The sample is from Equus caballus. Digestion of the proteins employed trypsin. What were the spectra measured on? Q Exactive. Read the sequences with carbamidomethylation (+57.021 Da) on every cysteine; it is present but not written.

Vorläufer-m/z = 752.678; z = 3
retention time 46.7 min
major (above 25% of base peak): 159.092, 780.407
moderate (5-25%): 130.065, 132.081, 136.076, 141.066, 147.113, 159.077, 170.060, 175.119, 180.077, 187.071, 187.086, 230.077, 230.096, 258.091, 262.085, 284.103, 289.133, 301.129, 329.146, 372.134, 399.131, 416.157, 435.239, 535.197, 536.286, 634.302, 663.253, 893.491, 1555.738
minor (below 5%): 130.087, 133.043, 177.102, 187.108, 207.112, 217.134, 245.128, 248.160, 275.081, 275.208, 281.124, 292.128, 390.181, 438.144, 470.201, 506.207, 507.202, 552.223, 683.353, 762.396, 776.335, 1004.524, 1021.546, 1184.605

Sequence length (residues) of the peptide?
The peptide is 18 residues long.

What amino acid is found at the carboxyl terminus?
That is lysine (K).

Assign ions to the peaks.
147.113: y1 +K, 275.208: y2 +K, 435.239: y3 +C, 536.286: y4 +T, 683.353: y5 +F, 780.407: y6 +P, 893.491: y7 +L, 1021.546: y8 +Q, 1184.605: y9 +Y, 1555.738: y12 +PCN, 187.071: b2 +GE, 130.087: y1-NH3, 762.396: y6-H2O, 1004.524: y8-NH3, 159.077: a2, 217.134: int(PF-CO), 230.077: int(ND), 230.096: int(PC-CO), 245.128: int(PF), 258.091: int(PC), 262.085: int(TC), 275.081: int(CN), 289.133: int(CK), 292.128: int(YQ), 301.129: int(WN), 329.146: int(NDV), 372.134: int(PCN), 390.181: int(TCK), 416.157: int(WND), 438.144: int(CNY), 506.207: int(PFTC), 535.197: int(PCNY), 634.302: int(PFTCK), 663.253: int(PCNYQ), 776.335: int(PCNYQL), 133.043: imm C(cam), 136.076: imm Y, 159.092: imm W

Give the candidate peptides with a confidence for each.
GEWNDVPCNYQLPFTCKK
ID confidence: 99%

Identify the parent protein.
Aggrecan core protein (ACAN, F7C3C6), residues 2560 to 2577.

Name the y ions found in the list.
y1, y2, y3, y4, y5, y6, y7, y8, y9 and y12.

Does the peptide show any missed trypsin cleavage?
1 left uncut: after K17.